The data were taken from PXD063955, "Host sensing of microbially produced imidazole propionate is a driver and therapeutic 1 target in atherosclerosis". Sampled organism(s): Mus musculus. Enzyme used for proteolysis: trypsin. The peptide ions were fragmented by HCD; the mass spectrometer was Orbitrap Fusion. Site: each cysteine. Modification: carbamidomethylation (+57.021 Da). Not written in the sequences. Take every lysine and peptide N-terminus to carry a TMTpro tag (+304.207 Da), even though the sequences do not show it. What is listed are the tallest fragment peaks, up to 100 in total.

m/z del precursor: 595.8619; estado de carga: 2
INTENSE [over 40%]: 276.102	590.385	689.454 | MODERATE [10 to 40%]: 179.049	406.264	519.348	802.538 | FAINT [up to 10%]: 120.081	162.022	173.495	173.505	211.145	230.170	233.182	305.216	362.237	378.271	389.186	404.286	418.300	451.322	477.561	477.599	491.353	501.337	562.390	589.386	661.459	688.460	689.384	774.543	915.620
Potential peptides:
1. TIAVLLPC 99%
Elemental formula: C48[13C]7H96N10[15N]2O14S | Precursor error: +2.3 ppm | Explained intensity: 92% | Bond coverage: 7 of 7 | Source protein: Proteasome adapter and scaffold protein ECM29 (Ecpas, Q6PDI5) | Location: 1245-1252 | Observed mass: 1189.709 Da | Cleavage: one end was not made by the enzyme
Peak identities: y1 179.049; int. LP 211.145; y2 276.102; intact tag 305.216; a1 378.271; y3 389.186; b1 406.264; a2 491.353; b2-H2O 501.337; b2 519.348; a3 562.390; b3 590.385; a4 661.459; b4 689.454; a5 774.543; b5 802.538; b6 915.620